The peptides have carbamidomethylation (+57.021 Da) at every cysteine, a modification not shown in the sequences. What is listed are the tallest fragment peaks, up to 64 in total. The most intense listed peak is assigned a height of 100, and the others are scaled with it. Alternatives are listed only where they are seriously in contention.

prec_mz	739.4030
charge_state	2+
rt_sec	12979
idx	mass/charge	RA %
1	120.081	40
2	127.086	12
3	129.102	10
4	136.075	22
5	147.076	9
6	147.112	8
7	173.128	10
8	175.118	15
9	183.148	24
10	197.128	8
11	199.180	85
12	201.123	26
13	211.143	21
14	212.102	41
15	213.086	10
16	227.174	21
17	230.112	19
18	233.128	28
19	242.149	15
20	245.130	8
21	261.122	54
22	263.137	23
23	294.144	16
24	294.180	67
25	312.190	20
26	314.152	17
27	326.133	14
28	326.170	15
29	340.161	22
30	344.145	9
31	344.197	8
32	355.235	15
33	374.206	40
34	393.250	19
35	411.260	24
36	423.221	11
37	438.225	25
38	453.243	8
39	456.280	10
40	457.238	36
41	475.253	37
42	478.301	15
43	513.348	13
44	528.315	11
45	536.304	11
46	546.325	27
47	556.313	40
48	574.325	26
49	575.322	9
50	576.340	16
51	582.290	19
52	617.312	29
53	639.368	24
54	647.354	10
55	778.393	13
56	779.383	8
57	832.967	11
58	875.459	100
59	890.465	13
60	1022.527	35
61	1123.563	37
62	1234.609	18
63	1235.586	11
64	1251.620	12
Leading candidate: LIQTFPNQLEFK [very high, 99%]
Mods: none
Chemical formula: C70H108N16O19
Calculated monoisotopic mass: 1476.7977 Da
Intensity explained: 39%
Taxon: Homo sapiens
Residues whose order the peaks leave open: P6-Q8
Ion assignments: {"imm(F)": 120.081, "y1-H2O": 129.102, "y1": 147.112, "a2": 199.180, "b2": 227.174, "y2": 294.180, "int. PNQ": 340.161, "b3": 355.235, "y3": 423.221, "int. PNQL": 453.243, "b4": 456.280, "y4": 536.304, "int. PNQLE": 582.290, "y10-H2O²⁺": 617.312, "y7": 875.459, "y8": 1022.527, "y9": 1123.563, "y10-NH3": 1234.609, "y10": 1251.620}

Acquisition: The sample material stems from Homo sapiens. Experimental condition: strain: K562; treatment: none (nuclear proteome); extract: nuclear extract, FASP digest; method: label-free, SAX fractionation; fraction: SAX pH 11. Dissociation method: HCD.